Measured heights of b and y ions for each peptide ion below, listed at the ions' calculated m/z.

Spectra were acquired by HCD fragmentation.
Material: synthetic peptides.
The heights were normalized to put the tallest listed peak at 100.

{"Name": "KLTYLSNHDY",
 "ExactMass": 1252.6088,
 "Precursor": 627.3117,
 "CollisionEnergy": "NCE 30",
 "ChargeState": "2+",
 "ms2": [[182.0812, 7, "y1"], [242.1863, 39, "b2"], [297.1081, 17, "y2"], [343.2340, 13, "b3"], [434.1670, 39, "y3"], [479.2613, 17, "b8^2"], [506.2973, 8, "b4"], [536.7747, 100, "b9^2"], [548.2100, 15, "y4"], [619.3813, 7, "b5"], [635.2420, 43, "y5"], [706.4134, 3, "b6"], [748.3260, 35, "y6"], [820.4564, 17, "b7"], [911.3893, 33, "y7"], [957.5153, 8, "b8"], [1012.4371, 93, "y8"], [1072.5422, 1, "b9"], [1125.5211, 38, "y9"]]}

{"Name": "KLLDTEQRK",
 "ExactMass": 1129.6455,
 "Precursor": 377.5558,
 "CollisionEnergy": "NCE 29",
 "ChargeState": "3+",
 "ms2": [[147.1128, 87, "y1"], [216.1399, 8, "y3^2"], [242.1863, 8, "b2"], [303.2139, 11, "y2"], [331.1850, 84, "y5^2"], [388.6985, 43, "y6^2"], [431.2725, 79, "y3"], [445.2405, 92, "y7^2"], [492.7773, 9, "b8^2"], [501.7826, 99, "y8^2"], [560.3151, 41, "y4"], [661.3628, 77, "y5"], [776.3897, 100, "y6"], [889.4738, 14, "y7"]]}

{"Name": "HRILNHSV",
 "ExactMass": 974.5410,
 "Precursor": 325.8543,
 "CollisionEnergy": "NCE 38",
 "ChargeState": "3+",
 "ms2": [[118.0863, 41, "y1"], [147.5873, 34, "b2^2"], [204.1293, 14, "b3^2"], [205.1183, 19, "y2"], [260.6714, 23, "b4^2"], [294.1673, 96, "b2"], [317.6928, 37, "b5^2"], [342.1772, 2, "y3"], [386.2223, 2, "b6^2"], [407.2514, 29, "b3"], [520.3354, 44, "b4"], [634.3784, 100, "b5"]]}

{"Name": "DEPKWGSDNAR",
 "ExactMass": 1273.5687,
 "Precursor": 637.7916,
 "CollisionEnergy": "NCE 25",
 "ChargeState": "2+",
 "ms2": [[175.1190, 1, "y1"], [245.0768, 3, "b2"], [342.1296, 1, "b3"], [360.1990, 5, "y3"], [467.2305, 3, "y8^2"], [470.2245, 2, "b4"], [475.2259, 1, "y4"], [515.7569, 100, "y9^2"], [562.2579, 2, "y5"], [580.2782, 12, "y10^2"], [619.2794, 22, "y6"], [656.3038, 7, "b5"], [713.3253, 1, "b6"], [805.3588, 25, "y7"], [915.3843, 2, "b8"], [933.4537, 3, "y8"], [1030.5065, 4, "y9"], [1100.4644, 1, "b10"]]}

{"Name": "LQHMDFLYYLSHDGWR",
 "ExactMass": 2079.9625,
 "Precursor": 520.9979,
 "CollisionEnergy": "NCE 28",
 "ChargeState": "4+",
 "ms2": [[175.1190, 4, "y1"], [242.1499, 3, "b2"], [313.1418, 7, "b5^2"], [335.6564, 9, "y5^2"], [345.1665, 3, "y8^3"], [379.1725, 14, "y6^2"], [386.6760, 4, "b6^2"], [399.5210, 12, "y9^3"], [418.2197, 8, "y3"], [435.7145, 32, "y7^2"], [443.2180, 3, "b7^2"], [517.2462, 64, "y8^2"], [533.2466, 7, "y4"], [598.7778, 100, "y9^2"], [613.9472, 4, "y14^3"], [625.2762, 9, "b5"], [655.3198, 14, "y10^2"], [670.3056, 6, "y5"], [728.8541, 4, "y11^2"], [757.3376, 19, "y6"], [772.3447, 45, "b6"], [870.4217, 10, "y7"], [885.4287, 16, "b7"], [1048.4921, 3, "b8"]]}

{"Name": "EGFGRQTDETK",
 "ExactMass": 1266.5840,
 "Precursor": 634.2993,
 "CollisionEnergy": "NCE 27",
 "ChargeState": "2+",
 "ms2": [[147.1128, 34, "y1"], [187.0713, 2, "b2"], [248.1605, 100, "y2"], [377.2031, 46, "y3"], [510.7227, 9, "b9^2"], [541.2673, 9, "y9^2"], [547.2623, 3, "b5"], [561.2465, 4, "b10^2"], [569.7780, 64, "y10^2"], [891.3955, 84, "b8"], [934.4589, 4, "y8"], [1020.4381, 100, "b9"], [1121.4858, 37, "b10"]]}

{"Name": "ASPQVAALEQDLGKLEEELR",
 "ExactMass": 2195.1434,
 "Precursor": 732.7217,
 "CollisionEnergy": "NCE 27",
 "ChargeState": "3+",
 "ms2": [[159.0764, 9, "b2"], [175.1190, 3, "y1"], [288.2030, 8, "y2"], [384.1878, 7, "b4"], [483.2562, 10, "b5"], [543.8113, 8, "y9^2"], [554.2933, 7, "b6"], [665.3541, 4, "y11^2"], [729.8754, 10, "y12^2"], [786.4174, 22, "y13^2"], [788.4149, 7, "y6"], [821.9360, 32, "y14^2"], [857.4545, 100, "y15^2"], [906.9887, 71, "y16^2"], [971.0180, 13, "y17^2"], [973.5313, 5, "y8"], [1019.5444, 35, "y18^2"]]}

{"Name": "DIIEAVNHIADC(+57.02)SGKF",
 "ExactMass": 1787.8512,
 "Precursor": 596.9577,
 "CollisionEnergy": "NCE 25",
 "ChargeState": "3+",
 "ms2": [[166.0863, 1, "y1"], [229.1183, 35, "b2"], [294.1812, 1, "y2"], [342.2024, 8, "b3"], [351.2027, 1, "y3"], [438.2347, 2, "y4"], [446.7298, 1, "b8^2"], [449.2104, 1, "y8^2"], [471.2449, 2, "b4"], [503.2718, 2, "b9^2"], [517.7398, 2, "y9^2"], [542.2820, 1, "b5"], [574.7613, 5, "y10^2"], [598.2654, 5, "y5"], [624.2955, 8, "y11^2"], [659.8141, 35, "y12^2"], [713.2923, 3, "y6"], [724.3354, 56, "y13^2"], [780.8774, 100, "y14^2"], [784.3294, 8, "y7"], [892.4523, 1, "b8"], [897.4135, 3, "y8"], [1005.5364, 1, "b9"], [1034.4724, 2, "y9"], [1148.5153, 2, "y10"], [1318.6208, 1, "y12"]]}

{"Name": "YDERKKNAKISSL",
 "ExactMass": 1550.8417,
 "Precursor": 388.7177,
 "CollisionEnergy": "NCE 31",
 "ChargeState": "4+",
 "ms2": [[132.1019, 100, "y1"], [219.1339, 24, "y2"], [279.0975, 35, "b2"], [378.5403, 7, "b9^3"], [410.7192, 18, "b6^2"], [416.2349, 12, "b10^3"], [419.2500, 9, "y4"], [445.2456, 17, "b11^3"], [463.6001, 63, "y12^3"], [467.7407, 5, "b7^2"], [474.2563, 35, "b12^3"], [503.2592, 26, "b8^2"], [567.3067, 33, "b9^2"], [623.8488, 24, "b10^2"], [667.3647, 20, "b11^2"], [1005.5112, 4, "b8"]]}

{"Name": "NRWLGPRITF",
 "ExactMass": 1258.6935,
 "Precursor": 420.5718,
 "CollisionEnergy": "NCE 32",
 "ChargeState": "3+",
 "ms2": [[166.0863, 100, "y1"], [229.1190, 5, "b3^2"], [267.1339, 4, "y2"], [271.1513, 25, "b2"], [317.1896, 4, "y5^2"], [440.7487, 41, "b7^2"], [457.2306, 32, "b3"], [547.8145, 14, "b9^2"], [570.3147, 8, "b4"], [627.3362, 7, "b5"], [633.3719, 45, "y5"], [690.3933, 39, "y6"]]}

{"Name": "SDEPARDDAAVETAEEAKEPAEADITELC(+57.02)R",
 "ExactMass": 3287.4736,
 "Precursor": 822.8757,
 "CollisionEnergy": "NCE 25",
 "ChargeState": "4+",
 "ms2": [[175.1190, 7, "y1"], [203.0663, 4, "b2"], [332.1089, 4, "b3"], [335.1496, 11, "y2"], [339.6656, 6, "y5^2"], [396.2076, 6, "y6^2"], [448.2337, 25, "y3"], [479.1991, 3, "b9^2"], [489.2397, 4, "y8^2"], [514.7176, 9, "b10^2"], [564.2518, 12, "b11^2"], [577.2762, 34, "y4"], [628.7731, 14, "b12^2"], [637.8059, 6, "y11^2"], [656.2998, 5, "b6"], [678.3212, 100, "y18^3"], [678.3239, 100, "y5"], [714.8155, 6, "b14^2"], [766.3747, 8, "y13^2"], [771.3436, 6, "b22^3"], [779.3368, 6, "b15^2"], [791.4080, 21, "y6"], [801.8932, 9, "y14^2"], [843.8581, 6, "b16^2"], [866.4146, 8, "y15^2"], [879.3766, 4, "b17^2"], [904.7421, 5, "b26^3"], [906.4349, 26, "y7"], [930.9359, 19, "y16^2"], [966.4544, 12, "y17^2"], [977.4720, 20, "y8"], [1007.9454, 35, "b19^2"], [1016.9782, 12, "y18^2"], [1028.4280, 27, "b10"], [1056.4718, 5, "b20^2"], [1081.4995, 10, "y19^2"], [1091.9904, 11, "b21^2"], [1106.5146, 5, "y9"], [1127.4963, 17, "b11"], [1156.5117, 9, "b22^2"], [1249.5437, 32, "b24^2"], [1256.5389, 8, "b12"], [1274.6045, 7, "y11"], [1357.5867, 3, "b13"]]}